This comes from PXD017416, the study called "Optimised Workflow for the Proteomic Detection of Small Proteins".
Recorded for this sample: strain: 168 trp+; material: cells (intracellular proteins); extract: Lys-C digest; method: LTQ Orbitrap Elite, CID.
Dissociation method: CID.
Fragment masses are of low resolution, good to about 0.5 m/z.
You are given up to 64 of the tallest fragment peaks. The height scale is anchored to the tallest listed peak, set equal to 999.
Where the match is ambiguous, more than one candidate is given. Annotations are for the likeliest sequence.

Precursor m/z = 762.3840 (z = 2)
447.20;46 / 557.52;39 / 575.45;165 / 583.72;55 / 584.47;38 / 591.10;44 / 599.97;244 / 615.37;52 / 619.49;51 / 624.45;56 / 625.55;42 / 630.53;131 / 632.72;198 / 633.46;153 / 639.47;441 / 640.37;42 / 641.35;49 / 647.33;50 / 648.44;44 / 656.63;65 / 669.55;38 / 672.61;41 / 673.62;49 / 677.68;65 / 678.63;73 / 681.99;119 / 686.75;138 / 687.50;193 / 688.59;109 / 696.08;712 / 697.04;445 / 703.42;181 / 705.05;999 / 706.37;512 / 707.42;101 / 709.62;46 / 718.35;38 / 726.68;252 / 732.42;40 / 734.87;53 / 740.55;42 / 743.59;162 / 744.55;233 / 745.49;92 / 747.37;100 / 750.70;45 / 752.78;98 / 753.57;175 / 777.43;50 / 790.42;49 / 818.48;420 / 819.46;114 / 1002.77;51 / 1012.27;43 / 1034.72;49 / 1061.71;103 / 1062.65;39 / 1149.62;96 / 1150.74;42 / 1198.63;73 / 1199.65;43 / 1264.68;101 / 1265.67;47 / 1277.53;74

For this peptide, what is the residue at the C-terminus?
L/I (leucine or isoleucine).

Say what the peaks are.
706.37 (y6); 777.43 (y7 +A); 1061.71 (y9 +RQ); 1198.63 (y10 +H); 599.97 (y10++); 705.05 (y12++ +PI); 619.49 (b5); 747.37 (b6 +Q); 818.48 (b7 +A); 1149.62 (b10 +PSF); 575.45 (b10++); 1264.68 (b11 +D); 696.08 (y12-H2O++); 753.57 (prec-H2O++); 707.42 (y6 iso1); 819.46 (b7 iso1); 1062.65 (y9 iso1); 1150.74 (b10 iso1); 1199.65 (y10 iso1); 1265.67 (b11 iso1)

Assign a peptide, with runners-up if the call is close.
DPIHRQAPSFDQL [high, 99%]

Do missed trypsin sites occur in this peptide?
1 found, after R5.

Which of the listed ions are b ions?
b5, b6, b7, b10 and b11.

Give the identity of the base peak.
Identity of m/z 705.05: y12++ - the last 12 residues (PIHRQAPSFDQL), charge 2+.

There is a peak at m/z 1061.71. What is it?
m/z 1061.71 corresponds to y9, i.e. the last 9 residues (RQAPSFDQL), charge 1+.